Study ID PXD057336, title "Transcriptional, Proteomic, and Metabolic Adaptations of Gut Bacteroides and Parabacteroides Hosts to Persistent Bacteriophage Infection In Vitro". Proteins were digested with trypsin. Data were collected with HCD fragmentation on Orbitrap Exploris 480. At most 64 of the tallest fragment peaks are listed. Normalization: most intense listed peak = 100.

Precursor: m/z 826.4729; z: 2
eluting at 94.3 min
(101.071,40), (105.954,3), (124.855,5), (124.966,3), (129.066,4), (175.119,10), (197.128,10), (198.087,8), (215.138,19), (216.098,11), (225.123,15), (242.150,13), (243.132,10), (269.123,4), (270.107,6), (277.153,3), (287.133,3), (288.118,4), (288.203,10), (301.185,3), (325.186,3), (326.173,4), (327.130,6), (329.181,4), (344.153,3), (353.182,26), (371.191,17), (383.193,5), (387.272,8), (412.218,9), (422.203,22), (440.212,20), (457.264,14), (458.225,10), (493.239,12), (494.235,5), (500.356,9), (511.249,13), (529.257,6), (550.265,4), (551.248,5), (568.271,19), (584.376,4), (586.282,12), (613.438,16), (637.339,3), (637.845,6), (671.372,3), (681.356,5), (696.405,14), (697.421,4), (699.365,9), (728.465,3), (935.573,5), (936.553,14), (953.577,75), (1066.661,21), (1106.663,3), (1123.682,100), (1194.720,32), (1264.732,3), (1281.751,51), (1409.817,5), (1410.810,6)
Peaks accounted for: Q immonium 101.07, internal AG 129.07, y1 175.12, internal QS-H2O 198.09, a2 215.14, internal QS 216.10, b2-H2O 225.12, internal LQ 242.15, b2 243.13, internal QSA-H2O 269.12, internal QSA 287.13, y2 288.20, internal PDI 326.17, internal LQS 329.18, internal QSAG 344.15, b3-H2O 353.18, b3 371.19, y3 387.27, b4-H2O 440.21, b4 458.23, y4 500.36, b5-H2O 511.25, b5 529.26, b6-H2O 568.27, b6 586.28, y5 613.44, a7 671.37, b7-H2O 681.36, y13-H2O++ 696.41, b7 699.37, y6 728.47, y8-H2O 935.57, y8-NH3 936.55, y8 953.58, y9 1066.66, y10-NH3 1106.66, y10 1123.68, y11 1194.72, y12-NH3 1264.73, y12 1281.75, y13 1409.82, y13 iso1 1410.81
Sequence: ELQSAGIQPDILVLR (near certain)
Mods: none
Chemical formula: C73H126N20O23
Calculated monoisotopic mass: 1650.9305 Da
Precursor error: +0.5 ppm
Matched intensity: 83%
Cleavages seen: 12 of 14
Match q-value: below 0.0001
Precursor neutral mass: 1650.931 Da
Order not shown by the fragments: E1-L2, Q8-P9